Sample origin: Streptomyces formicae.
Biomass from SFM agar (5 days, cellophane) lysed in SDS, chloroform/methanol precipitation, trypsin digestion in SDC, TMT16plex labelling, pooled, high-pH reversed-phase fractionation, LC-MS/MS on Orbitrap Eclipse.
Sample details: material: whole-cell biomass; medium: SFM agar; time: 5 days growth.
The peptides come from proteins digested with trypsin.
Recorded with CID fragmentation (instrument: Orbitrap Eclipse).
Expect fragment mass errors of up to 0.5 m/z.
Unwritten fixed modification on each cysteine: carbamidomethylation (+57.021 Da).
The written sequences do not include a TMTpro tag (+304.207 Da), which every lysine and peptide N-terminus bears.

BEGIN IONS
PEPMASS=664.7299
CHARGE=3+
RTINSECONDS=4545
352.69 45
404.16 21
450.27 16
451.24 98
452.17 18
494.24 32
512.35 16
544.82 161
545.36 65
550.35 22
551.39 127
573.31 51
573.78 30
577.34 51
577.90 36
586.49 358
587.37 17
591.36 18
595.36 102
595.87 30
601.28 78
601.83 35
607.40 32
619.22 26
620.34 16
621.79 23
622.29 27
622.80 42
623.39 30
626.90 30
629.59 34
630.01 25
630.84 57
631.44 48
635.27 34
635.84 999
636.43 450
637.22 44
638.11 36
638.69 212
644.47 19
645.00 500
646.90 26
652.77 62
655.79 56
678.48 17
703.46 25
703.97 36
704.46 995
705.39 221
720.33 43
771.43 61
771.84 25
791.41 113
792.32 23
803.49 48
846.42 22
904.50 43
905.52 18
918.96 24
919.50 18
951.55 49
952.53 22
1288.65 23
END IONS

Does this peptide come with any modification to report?
No, none.

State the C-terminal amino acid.
Lysine (K).

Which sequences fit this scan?
GVLHEFTTVPGVK (prob. 0.99)

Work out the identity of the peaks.
451.24 -> y1, 550.35 -> y2, 607.40 -> y3, 704.46 -> y4, 803.49 -> y5, 904.50 -> y6, 544.82 -> b7 2+, 595.36 -> b8 2+, 1288.65 -> b9, 645.00 -> b9 2+, 771.43 -> b12 2+, 586.49 -> b8-H2O 2+, 635.84 -> b9-H2O 2+, 452.17 -> y1 M+1, 705.39 -> y4 M+1, 905.52 -> y6 M+1

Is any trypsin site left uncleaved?
No missed cleavages.

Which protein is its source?
DNA-directed RNA polymerase subunit alpha (rpoA, A0A291QDG2), residues 58 to 70.

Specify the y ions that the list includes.
y1, y2, y3, y4, y5 and y6.

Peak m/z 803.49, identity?
m/z 803.49, ion y5, the last 5 residues (VPGVK), charge 1+.